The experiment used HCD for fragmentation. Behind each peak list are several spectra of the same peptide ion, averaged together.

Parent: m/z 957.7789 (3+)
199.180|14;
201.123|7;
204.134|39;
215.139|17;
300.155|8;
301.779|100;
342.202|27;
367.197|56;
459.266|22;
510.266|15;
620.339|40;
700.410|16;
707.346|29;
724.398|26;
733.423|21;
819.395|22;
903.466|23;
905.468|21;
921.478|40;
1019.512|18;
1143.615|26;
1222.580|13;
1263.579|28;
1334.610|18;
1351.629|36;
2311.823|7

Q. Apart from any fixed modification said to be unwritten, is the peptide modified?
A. The answer is no.

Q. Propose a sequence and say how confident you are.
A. LHENNVTIWDEWADENGDLGPVYGK - very strong

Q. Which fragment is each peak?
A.
204.134	y2 +GK
367.197	y3 +Y
620.339	y6 +GPV
733.423	y7 +L
905.468	y9 +GD
1019.512	y10 +N
510.266	y10^2
1263.579	y12 +DE
1334.610	y13 +A
707.346	b6
921.478	b8 +TI
1222.580	b10 +WD
1351.629	b11 +E
903.466	b8-18
201.123	internal VT
215.139	internal TI

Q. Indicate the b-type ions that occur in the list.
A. b6, b8, b10 and b11.

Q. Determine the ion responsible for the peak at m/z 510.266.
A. m/z 510.266 is due to y10^2, that is, the last 10 residues (NGDLGPVYGK), charge 2+.